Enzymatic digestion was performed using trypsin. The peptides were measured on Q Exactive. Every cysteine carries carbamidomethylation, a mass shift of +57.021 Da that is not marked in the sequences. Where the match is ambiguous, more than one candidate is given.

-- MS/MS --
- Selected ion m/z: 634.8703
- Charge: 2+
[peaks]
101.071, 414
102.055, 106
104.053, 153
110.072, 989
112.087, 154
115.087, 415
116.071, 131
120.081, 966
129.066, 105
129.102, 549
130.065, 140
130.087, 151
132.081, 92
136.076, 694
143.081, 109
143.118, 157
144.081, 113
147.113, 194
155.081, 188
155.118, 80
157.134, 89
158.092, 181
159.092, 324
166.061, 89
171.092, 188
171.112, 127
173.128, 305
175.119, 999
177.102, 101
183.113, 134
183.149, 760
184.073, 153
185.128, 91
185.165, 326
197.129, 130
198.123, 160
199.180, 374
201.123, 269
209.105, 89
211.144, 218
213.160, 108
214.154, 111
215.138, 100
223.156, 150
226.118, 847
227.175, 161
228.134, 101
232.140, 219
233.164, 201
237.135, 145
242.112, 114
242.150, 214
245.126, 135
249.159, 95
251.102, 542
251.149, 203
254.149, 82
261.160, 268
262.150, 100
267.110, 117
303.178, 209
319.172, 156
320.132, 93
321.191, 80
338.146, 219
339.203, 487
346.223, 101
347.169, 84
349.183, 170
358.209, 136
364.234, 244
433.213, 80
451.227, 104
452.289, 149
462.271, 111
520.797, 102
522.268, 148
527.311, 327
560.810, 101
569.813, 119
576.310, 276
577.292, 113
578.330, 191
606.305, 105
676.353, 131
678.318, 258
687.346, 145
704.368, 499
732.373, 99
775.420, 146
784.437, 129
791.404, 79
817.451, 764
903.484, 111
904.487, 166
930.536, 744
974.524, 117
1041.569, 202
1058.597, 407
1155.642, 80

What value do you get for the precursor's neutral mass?
Multiplying (m/z − 1.00728) by 2 gives a neutral mass of 1267.726 Da.

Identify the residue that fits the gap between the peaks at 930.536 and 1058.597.
Delta = 128.061; match: glutamine (Q) (residue mass 128.059).

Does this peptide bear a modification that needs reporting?
No, there is none to report.

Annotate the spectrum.
175.119 → y1
262.150 → y2
349.183 → y3
462.271 → y4
576.310 → y5
704.368 → y6
817.451 → y7
930.536 → y8
1058.597 → y9
1155.642 → y10
578.330 → y10²⁺
211.144 → b2
339.203 → b3
452.289 → b4
158.092 → y1-NH3
245.126 → y2-NH3
687.346 → y6-NH3
1041.569 → y9-NH3
520.797 → y9-H2O²⁺
569.813 → y10-NH3²⁺
321.191 → b3-H2O
183.149 → a2
101.071 → imm. Q
112.087 → imm. R-NH3

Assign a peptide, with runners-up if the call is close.
LPQLLQNLSSR 99%

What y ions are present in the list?
y1, y2, y3, y4, y5, y6, y7, y8, y9 and y10.

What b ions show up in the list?
b2, b3 and b4.

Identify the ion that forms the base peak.
The peak at m/z 175.119 is the ion y1, which here means the last residue (R), charge 1+.